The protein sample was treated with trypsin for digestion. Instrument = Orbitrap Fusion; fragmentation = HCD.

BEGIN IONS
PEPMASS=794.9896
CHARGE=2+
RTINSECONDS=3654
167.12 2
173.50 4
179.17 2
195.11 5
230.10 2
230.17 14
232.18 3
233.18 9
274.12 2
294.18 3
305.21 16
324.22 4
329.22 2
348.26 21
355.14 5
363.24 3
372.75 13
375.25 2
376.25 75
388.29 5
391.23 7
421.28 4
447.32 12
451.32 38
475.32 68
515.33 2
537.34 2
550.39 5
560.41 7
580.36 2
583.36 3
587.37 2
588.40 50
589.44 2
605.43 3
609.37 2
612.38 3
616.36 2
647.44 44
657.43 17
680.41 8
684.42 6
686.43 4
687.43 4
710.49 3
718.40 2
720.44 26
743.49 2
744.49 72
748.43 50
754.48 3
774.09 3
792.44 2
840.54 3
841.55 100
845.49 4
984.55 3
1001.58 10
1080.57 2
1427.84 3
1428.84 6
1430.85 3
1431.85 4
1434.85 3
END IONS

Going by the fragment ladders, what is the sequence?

Precursor neutral mass is 1587.965 Da (m/z 794.9896, charge state 2+).

y series, C-terminal residue first, counted from water plus a proton (19.018):
y1 451.32: +432.30 = K(+304.21)
y2 550.39: +99.07 = V
y3 647.44: +97.05 = P
y4 744.49: +97.05 = P
y5 841.55: +97.06 = P
y6 1001.58: +160.03 = C(+57.02)
Gap between the last y ion and the whole peptide (MH+): 587.39 = a gap, left open

Stepping through the b ions from the N-terminus, beginning from a proton (1.007):
b1 376.25: +375.24 = A with the terminal +304.21
b2 475.32: +99.07 = V
b3 588.40: +113.08 = L/I
b4 748.43: +160.03 = C(+57.02)
b5 845.49: +97.06 = P

The peptide that matches is (tmtpro)-AVLC(cam)PPPVK(tmtpro), with a calculated mass of 1587.967 Da. Caveat: nothing in these steps tells L from I.

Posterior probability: 0.99
Labelled peaks:
167.12  int PP-CO
195.11  int PP
274.12  int LC(cam)
294.18  int PPV
305.21  whole tag
348.26  a1
355.14  int C(cam)PP
372.75  y4²⁺
376.25  b1
391.23  int PPPV
421.28  y5²⁺
447.32  a2
451.32  y1
475.32  b2
550.39  y2
560.41  a3
588.40  b3
647.44  y3
720.44  a4
744.49  y4
748.43  b4
841.55  y5
845.49  b5
984.55  y6-NH3
1001.58  y6